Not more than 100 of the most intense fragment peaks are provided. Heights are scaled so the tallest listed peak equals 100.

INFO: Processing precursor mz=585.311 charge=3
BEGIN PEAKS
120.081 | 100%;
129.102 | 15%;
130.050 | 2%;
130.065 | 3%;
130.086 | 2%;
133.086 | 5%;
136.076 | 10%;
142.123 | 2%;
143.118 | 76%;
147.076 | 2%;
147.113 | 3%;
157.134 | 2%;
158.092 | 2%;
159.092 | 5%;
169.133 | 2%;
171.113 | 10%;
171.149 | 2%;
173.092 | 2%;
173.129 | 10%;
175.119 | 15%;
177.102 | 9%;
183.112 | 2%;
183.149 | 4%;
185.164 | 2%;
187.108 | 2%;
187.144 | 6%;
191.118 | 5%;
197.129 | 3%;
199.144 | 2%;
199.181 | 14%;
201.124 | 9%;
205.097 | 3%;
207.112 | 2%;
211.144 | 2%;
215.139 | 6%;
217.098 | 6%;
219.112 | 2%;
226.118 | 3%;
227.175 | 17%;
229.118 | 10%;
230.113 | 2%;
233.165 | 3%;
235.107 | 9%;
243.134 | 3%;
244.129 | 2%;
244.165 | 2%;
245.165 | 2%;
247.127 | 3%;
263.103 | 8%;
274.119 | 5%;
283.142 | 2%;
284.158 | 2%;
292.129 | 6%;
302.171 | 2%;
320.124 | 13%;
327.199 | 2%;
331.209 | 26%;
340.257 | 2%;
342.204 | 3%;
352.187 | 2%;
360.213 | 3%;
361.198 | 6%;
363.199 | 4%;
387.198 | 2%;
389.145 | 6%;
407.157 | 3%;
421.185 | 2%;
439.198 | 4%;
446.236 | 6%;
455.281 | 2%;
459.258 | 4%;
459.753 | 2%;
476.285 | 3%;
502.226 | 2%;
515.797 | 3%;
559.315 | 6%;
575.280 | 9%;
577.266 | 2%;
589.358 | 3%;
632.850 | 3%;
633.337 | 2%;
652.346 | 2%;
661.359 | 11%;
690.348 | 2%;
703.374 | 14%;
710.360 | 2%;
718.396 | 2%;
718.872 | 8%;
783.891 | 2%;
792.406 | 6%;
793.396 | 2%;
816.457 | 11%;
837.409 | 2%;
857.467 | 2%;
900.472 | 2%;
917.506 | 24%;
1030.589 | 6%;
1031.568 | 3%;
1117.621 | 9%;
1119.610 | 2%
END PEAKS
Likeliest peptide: GIFN[+0.9840]GFSITLKEDGVR
P(correct): 0.99
Formula: C79H124N20O25
Protein: Solute carrier family 25 member 3 (Slc25a3, Q8VEM8)
Location: 97-112
Organism: Mus musculus
Observed mass: 1752.911 Da
Peaks accounted for:
| m/z | ion |
|---|---|
| 120.081 | imm F |
| 143.118 | a(2) |
| 158.092 | y(1)-NH3 |
| 171.113 | b(2) |
| 173.129 | internal SI-CO |
| 175.119 | y(1) |
| 177.102 | internal GF-CO |
| 183.112 | internal SI-H2O |
| 187.144 | internal IT-CO |
| 197.129 | internal IT-H2O |
| 201.124 | internal SI |
| 205.097 | internal GF |
| 207.112 | internal FS-CO |
| 215.139 | internal IT |
| 217.098 | internal FS-H2O |
| 235.107 | internal FS |
| 263.103 | internal FN[+0.9840] |
| 274.119 | internal GFS-H2O |
| 292.129 | internal GFS |
| 302.171 | internal SIT |
| 320.124 | internal FN[+0.9840]G |
| 331.209 | y(3) |
| 352.187 | y(6)^2+ |
| 407.157 | internal N[+0.9840]GFS |
| 446.236 | y(4) |
| 459.258 | y(8)^2+ |
| 515.797 | y(9)^2+ |
| 559.315 | y(10)^2+ |
| 575.280 | y(5) |
| 632.850 | y(11)^2+ |
| 661.359 | y(12)^2+ |
| 703.374 | y(6) |
| 710.360 | y(13)-NH3^2+ |
| 718.872 | y(13)^2+ |
| 783.891 | y(14)-NH3^2+ |
| 792.406 | y(14)^2+ |
| 816.457 | y(7) |
| 837.409 | b(8) |
| 900.472 | y(8)-NH3 |
| 917.506 | y(8) |
| 1030.589 | y(9) |
| 1117.621 | y(10) |

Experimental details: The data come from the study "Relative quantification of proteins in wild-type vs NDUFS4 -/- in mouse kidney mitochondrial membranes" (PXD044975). Taxonomy: Mus musculus. Experimental condition: material: kidney mitochondrial membranes; genotype: wild type; health: healthy; time: age 4-5 weeks. The protease here was trypsin. Mass spectrometer: Q Exactive HF. Fragmentation method: HCD.